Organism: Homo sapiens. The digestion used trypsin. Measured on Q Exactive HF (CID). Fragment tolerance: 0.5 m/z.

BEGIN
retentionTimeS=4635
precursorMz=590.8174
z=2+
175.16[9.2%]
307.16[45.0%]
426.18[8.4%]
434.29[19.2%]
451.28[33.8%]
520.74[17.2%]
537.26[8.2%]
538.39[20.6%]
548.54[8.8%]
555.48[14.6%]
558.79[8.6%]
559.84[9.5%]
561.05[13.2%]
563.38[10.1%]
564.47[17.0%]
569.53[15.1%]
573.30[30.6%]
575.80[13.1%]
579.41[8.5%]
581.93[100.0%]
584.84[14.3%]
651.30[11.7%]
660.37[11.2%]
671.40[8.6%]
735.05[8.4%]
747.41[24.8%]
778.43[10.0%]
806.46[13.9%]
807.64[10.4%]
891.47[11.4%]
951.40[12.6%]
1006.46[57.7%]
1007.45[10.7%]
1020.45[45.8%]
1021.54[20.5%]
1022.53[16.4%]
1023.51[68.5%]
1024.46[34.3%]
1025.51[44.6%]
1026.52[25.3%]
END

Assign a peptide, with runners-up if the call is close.
[+304.2071]-EWTGIDR
Assignment confidence: 0.98

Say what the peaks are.
- y1, 175.16
- y5, 561.05
- y6, 747.41
- b1, 434.29
- b4, 778.43
- b5, 891.47
- b6, 1006.46
- prec-H2O++, 581.93
- b6 isotope, 1007.45

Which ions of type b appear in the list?
b1, b4, b5 and b6.

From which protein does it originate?
Ribosomal RNA processing protein 1 homolog A (RRP1, P56182), residues 106 to 112.

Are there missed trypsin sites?
No site was missed.